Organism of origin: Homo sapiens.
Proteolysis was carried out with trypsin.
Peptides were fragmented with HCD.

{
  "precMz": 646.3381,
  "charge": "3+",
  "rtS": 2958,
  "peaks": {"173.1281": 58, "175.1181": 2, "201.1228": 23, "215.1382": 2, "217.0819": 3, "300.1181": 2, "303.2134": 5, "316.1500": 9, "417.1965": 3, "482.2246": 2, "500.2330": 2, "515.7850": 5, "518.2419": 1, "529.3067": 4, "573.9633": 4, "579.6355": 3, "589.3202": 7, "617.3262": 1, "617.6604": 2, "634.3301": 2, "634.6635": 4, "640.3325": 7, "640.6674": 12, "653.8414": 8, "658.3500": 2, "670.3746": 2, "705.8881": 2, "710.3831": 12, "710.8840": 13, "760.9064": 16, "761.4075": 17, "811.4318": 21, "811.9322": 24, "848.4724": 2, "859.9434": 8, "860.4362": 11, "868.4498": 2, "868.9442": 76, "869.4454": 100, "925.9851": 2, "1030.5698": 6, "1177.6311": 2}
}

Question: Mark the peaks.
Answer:
- y(1), 175.12
- y(2), 303.21
- y(4), 529.31
- y(5), 658.35
- y(8), 1030.57
- y(8)++, 515.79
- y(9), 1177.63
- y(9)++, 589.32
- y(10)++, 653.84
- y(11)++, 710.38
- y(12)++, 760.91
- y(13)++, 811.43
- y(14)++, 868.94
- y(14)+++, 579.64
- y(15)+++, 617.33
- b(2), 201.12
- b(3), 316.15
- b(4), 417.20
- b(5), 518.24
- b(11)++, 640.33
- y(14)-H2O++, 859.94
- y(14)-NH3++, 860.44
- b(5)-H2O, 500.23
- a(2), 173.13
- precursor-NH3+++, 640.67
- internal TL, 215.14
- internal DT, 217.08
- y(15)+++ M+1, 617.66
- y(11)++ M+1, 710.88
- y(12)++ M+1, 761.41
- y(13)++ M+1, 811.93
- y(14)++ M+1, 869.45

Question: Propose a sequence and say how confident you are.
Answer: SLDTTLQ[+0.9840]FPFKEPEKR
Assignment confidence: 99%